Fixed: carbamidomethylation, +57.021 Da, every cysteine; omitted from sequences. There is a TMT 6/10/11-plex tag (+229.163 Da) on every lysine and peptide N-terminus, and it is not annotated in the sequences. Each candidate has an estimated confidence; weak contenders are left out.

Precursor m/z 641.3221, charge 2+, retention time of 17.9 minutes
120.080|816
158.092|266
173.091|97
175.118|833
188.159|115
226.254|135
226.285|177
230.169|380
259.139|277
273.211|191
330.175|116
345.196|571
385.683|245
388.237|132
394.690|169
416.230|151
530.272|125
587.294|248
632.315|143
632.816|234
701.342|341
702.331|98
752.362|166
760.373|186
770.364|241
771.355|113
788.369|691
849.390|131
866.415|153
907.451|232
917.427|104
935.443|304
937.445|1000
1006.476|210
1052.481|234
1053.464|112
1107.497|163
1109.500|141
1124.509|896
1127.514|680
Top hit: DANGNSFATR (secure)
Modifications: only the fixed ones
Formula: C50[13C]4H85N16[15N]O19
Monoisotopic mass: 1280.6312 Da
Precursor mass error: -1.2 ppm
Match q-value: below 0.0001
Fragment ions: 120.080 -> F immonium, 158.092 -> y1-NH3+, 173.091 -> int(AT), 175.118 -> y1+, 230.169 -> tag ion, 259.139 -> y2-NH3+, 330.175 -> y3-NH3+, 345.196 -> b1+, 388.237 -> a2+, 416.230 -> b2+, 530.272 -> b3+, 587.294 -> b4+, 632.315 -> prec-H2O++, 632.816 -> prec-NH3++, 701.342 -> b5+, 752.362 -> y7+, 760.373 -> a6+, 770.364 -> b6-H2O+, 771.355 -> b6-NH3+, 788.369 -> b6+, 849.390 -> y8-NH3+, 866.415 -> y8+, 917.427 -> b7-H2O+, 935.443 -> b7+, 937.445 -> y9+, 1006.476 -> b8+

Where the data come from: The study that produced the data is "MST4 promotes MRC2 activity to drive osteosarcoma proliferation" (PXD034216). Biological source: Homo sapiens. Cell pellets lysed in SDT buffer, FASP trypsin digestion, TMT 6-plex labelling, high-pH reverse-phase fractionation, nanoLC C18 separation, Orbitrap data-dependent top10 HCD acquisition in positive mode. For digestion, trypsin was used. The peptide ions were fragmented by HCD; the mass spectrometer was Orbitrap Fusion.